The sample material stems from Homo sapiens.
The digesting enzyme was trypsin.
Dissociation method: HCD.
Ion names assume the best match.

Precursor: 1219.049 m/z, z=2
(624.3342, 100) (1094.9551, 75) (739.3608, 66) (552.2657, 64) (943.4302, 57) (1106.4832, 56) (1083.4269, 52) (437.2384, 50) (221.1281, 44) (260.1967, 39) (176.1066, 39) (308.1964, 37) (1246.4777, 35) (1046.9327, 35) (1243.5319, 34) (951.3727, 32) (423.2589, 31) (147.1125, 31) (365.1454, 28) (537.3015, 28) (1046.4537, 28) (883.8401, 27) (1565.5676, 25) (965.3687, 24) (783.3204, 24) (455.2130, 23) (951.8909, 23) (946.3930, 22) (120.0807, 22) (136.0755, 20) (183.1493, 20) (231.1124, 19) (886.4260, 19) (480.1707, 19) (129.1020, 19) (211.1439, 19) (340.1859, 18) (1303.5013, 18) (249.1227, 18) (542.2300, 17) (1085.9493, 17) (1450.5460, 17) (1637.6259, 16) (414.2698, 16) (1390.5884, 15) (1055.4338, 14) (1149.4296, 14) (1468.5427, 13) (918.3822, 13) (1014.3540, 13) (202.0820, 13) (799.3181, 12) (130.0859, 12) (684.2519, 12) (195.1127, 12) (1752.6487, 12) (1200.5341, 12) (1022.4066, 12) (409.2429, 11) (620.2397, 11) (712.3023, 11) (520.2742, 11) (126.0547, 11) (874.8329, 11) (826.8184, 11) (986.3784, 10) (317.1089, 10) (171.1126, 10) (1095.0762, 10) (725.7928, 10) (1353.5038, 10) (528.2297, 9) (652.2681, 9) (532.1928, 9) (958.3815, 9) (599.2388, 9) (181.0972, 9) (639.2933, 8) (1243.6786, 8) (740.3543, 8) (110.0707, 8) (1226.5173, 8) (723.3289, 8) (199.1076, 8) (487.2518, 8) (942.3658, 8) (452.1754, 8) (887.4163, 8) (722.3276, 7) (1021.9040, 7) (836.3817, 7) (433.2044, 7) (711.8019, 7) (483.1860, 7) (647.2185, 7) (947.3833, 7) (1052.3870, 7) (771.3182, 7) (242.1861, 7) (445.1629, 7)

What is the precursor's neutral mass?
Take the m/z, subtract 1.00728, multiply what remains by 2, and you get 2436.083 Da.

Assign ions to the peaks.
- y1, 147.1125
- y2, 260.1967
- y3, 423.2589
- y4, 537.3015
- y5, 624.3342
- y6, 739.3608
- y7, 886.4260
- y17(2+), 1046.4537
- b2, 249.1227
- b8, 887.4163
- y1-H2O, 129.1020
- y1-NH3, 130.0859
- y2-H2O, 242.1861
- y4-NH3, 520.2742
- y6-NH3, 722.3276
- b2-H2O, 231.1124
- a2, 221.1281
- internal PPL, 308.1964
- internal N(+0.98)SN, 317.1089
- internal PLE, 340.1859
- internal SNY, 365.1454
- internal TPPL, 409.2429
- internal PPLE, 437.2384
- internal C(+57.02)FH, 445.1629
- internal PLED, 455.2130
- internal N(+0.98)SNY, 480.1707
- internal YGFN(+0.98), 483.1860
- internal SC(+57.02)FH, 532.1928
- internal PPLED, 552.2657
- internal PPLEDS, 639.2933
- immonium H, 110.0707
- immonium F, 120.0807
- immonium Y, 136.0755

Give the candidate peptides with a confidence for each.
  FTPPLEDSC(+57.02)FHYGFN(+0.98)SNYLK, firm